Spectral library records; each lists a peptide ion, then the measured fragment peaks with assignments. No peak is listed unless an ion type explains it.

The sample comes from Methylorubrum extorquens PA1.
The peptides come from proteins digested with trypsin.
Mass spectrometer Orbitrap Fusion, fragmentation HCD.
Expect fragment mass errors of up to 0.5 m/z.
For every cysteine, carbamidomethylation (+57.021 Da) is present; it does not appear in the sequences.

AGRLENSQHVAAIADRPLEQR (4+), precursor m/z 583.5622
175.17:6.3 [y1]
303.19:11.0 [y2]
364.62:10.8 [b7^2]
400.01:26.3 [y6^2]
492.71:46.3 [y13^3 or y8^2]
497.58:35.5 [b9^2]
546.95:13.6 [b10^2]
549.49:10.1 [y9^2]
579.49:36.2 [prec-H2O^4]
620.81:100.0 [y11^2]
642.59:10.0 [y5]
670.18:38.2 [y12^2]
677.31:13.8 [b19^3 or y18-H2O^3]
How sure: confident

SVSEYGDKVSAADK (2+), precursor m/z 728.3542
136.08:4.1 [imm Y]
147.15:13.6 [y1]
159.09:42.7 [a2]
187.18:23.6 [b2]
244.20:4.0 [y2-H2O]
262.20:8.2 [y2]
274.28:6.2 [b3]
333.39:8.7 [y3]
385.21:15.7 [b4-H2O]
403.34:7.4 [b4]
491.40:12.1 [y5]
527.58:27.3 [y10^2]
566.40:3.9 [b5]
572.57:5.8 [y6-H2O]
590.70:10.0 [y6]
635.64:100.0 [y12^2]
700.45:13.5 [y7-H2O]
701.40:6.7 [y7-H2O+i]
718.61:8.6 [y7]
719.66:30.7 [prec-H2O^2]
890.66:27.4 [y9]
891.55:14.6 [y9+i]
1053.68:19.7 [y10]
1269.68:16.5 [y12]
1309.65:10.4 [b13]
1310.54:5.4 [b13+i]
How sure: confident